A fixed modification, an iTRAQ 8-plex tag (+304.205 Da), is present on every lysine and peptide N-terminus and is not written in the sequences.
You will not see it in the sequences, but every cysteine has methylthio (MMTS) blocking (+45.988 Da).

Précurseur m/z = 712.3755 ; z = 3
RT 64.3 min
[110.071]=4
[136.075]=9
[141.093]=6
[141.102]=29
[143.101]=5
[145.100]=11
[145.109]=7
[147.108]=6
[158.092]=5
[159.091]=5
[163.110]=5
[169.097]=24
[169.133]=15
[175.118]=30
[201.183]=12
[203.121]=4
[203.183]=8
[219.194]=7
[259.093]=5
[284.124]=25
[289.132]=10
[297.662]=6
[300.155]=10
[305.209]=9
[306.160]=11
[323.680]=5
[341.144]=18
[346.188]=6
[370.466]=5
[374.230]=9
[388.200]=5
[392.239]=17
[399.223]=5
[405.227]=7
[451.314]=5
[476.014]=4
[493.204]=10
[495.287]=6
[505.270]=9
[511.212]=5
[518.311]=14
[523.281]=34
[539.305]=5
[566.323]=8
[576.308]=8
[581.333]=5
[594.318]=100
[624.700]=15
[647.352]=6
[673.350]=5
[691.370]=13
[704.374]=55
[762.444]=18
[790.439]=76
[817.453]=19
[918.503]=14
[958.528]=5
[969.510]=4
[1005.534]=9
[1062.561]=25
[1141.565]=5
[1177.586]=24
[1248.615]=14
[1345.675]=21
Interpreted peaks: 175.118: y1 +R, 306.160: y2 +M, 405.227: y3 +V, 203.121: y3++, 518.311: y4 +I, 647.352: y5 +E, 704.374: y6 +G, 817.453: y7 +L, 918.503: y8 +T, 1005.534: y9 +S, 1062.561: y10 +G, 1177.586: y11 +D, 1248.615: y12 +A, 1345.675: y13 +P, 673.350: y13++, 392.239: b1 +S, 523.281: b2 +M, 594.318: b3 +A, 691.370: b4 +P, 790.439: b5 +V, 958.528: b7 +PA, 158.092: y1-NH3, 289.132: y2-NH3, 388.200: y3-NH3, 505.270: b2-H2O, 576.308: b3-H2O, 495.287: a2, 566.323: a3, 762.444: a5, 141.102: int AP-CO, 169.097: int AP, 284.124: int PAD, 300.155: int LGE, 341.144: int PADG, 399.223: int GEIV, 305.209: whole tag
Top hit: SMAPVPADGSTLGEIVMR 0.99
PTMs: only the fixed ones
Molecular formula: C84[13C]7H155N24[15N]O29S2
Theoretical neutral mass: 2134.1069 Da
Intensity explained: 78%
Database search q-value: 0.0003
Measured neutral mass: 2134.105 Da

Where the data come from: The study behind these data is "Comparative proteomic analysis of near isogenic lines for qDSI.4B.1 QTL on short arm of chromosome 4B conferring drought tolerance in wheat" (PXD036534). The sample analysed here came from Triticum aestivum. Conditions of this sample: strain: near-isogenic line pair qDSI.4B.1-8; material: flag leaf; time: 7 days after anthesis; fraction: 8. The protease used was trypsin. The measurements were made on Q Exactive HF.